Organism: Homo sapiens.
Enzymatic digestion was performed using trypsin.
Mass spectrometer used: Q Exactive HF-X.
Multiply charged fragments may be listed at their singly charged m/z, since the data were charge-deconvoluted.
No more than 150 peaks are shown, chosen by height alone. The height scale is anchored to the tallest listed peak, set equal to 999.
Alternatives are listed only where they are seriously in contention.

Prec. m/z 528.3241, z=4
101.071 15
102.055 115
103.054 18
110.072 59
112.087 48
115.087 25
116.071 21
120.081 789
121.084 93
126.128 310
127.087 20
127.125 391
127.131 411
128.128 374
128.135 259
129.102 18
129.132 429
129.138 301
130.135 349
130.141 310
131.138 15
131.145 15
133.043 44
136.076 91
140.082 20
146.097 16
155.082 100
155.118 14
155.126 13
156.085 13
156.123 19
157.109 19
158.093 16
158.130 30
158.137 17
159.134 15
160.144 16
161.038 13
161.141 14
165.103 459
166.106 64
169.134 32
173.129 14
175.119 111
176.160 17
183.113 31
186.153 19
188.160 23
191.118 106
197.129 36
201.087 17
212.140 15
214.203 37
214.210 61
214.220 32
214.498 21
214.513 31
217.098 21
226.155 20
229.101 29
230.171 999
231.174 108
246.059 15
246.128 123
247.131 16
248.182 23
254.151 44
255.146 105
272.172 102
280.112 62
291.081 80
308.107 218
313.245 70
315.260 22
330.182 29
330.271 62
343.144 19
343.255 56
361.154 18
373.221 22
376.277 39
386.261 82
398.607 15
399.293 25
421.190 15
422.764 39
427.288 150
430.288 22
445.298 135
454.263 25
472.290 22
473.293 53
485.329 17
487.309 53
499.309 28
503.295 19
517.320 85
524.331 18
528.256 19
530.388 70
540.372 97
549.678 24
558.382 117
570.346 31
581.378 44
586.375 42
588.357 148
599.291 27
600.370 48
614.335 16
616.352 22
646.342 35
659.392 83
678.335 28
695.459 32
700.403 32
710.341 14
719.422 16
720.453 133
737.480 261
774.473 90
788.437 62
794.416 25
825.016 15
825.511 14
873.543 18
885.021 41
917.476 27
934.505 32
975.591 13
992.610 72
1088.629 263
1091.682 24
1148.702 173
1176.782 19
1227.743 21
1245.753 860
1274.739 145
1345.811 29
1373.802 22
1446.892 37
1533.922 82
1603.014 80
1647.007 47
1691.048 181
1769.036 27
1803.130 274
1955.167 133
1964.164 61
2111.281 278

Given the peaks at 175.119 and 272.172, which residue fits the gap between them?
The gap comes to 97.053. The residue that fits is proline (P), residue mass 97.053.

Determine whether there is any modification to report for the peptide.
Yes, report a TMT 6/10/11-plex tag on the N-terminus and a TMT 6/10/11-plex tag on K8.

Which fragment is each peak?
230.171 whole tag, 129.132 tag reporter, 127.131 tag reporter, 127.125 tag reporter, 128.128 tag reporter, 130.135 tag reporter, 126.128 tag reporter, 130.141 tag reporter, 129.138 tag reporter, 737.480 y6, 128.135 tag reporter, 588.357 b4, 1274.739 b8, 720.453 y6-NH3, 102.055 immonium E, 175.119 y1, 231.174 whole tag M+1, 255.146 y2-NH3, 272.172 y2, 517.320 b3, 659.392 b5, 788.437 b6, 343.255 b1, 112.087 immonium R-NH3, 570.346 b4-H2O, 1345.811 a9, 499.309 b3-H2O, 917.476 b7, 430.288 b2, 1373.802 b9, 315.260 a1, 1176.782 y8-NH3, 157.109 y1-H2O, 524.331 y4-NH3, 158.093 y1-NH3, 131.138 tag reporter, 131.145 tag reporter, 398.607 y8+++

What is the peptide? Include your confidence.
- (tmt)-LSSAAEEK(tmt)VPVIRPR	99%

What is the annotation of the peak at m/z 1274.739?
That peak, m/z 1274.739, is b8: the first 8 residues (LSSAAEEK), charge 1+.

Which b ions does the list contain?
b1, b2, b3, b4, b5, b6, b7, b8 and b9.

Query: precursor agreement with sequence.
Computed m/z 528.3242, giving -0.1 ppm error.